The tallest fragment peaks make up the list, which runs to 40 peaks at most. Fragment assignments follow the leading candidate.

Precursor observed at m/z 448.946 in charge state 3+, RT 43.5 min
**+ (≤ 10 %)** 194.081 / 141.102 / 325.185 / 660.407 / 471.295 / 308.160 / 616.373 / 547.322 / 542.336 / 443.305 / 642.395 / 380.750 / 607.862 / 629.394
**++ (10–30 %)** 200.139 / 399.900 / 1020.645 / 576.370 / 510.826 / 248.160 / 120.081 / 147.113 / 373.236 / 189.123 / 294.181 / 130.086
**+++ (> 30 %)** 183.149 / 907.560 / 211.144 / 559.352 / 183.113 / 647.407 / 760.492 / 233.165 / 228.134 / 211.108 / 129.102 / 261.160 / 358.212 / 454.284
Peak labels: 120.081 -> imm. F, 129.102 -> y1-H2O, 130.086 -> y1-NH3, 147.113 -> y1, 183.149 -> internal PL-CO, 200.139 -> a2, 211.108 -> b2-NH3, 211.144 -> internal PL, 228.134 -> b2, 233.165 -> internal LF-CO, 248.160 -> y2, 261.160 -> internal LF, 308.160 -> b3-NH3, 325.185 -> b3, 358.212 -> internal PLF, 373.236 -> y10+++, 380.750 -> y7++, 454.284 -> y8++, 471.295 -> internal PLFI, 510.826 -> y9++, 542.336 -> internal PLFIA, 559.352 -> y10++, 576.370 -> y5, 607.862 -> y11-NH3++, 616.373 -> y11++, 629.394 -> y6-H2O, 647.407 -> y6, 760.492 -> y7, 907.560 -> y8, 1020.645 -> y9
Proposed peptides:
- LNPLFIAKSITK - 99%
Molecular formula: C64H109N15O16; Order taken from the database: K8-I10

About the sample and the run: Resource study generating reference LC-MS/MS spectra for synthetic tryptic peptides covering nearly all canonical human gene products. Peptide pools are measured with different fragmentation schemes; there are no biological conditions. The sample: run type: standard. Precursor fragmentation: HCD. Origin: chemical peptide synthesis.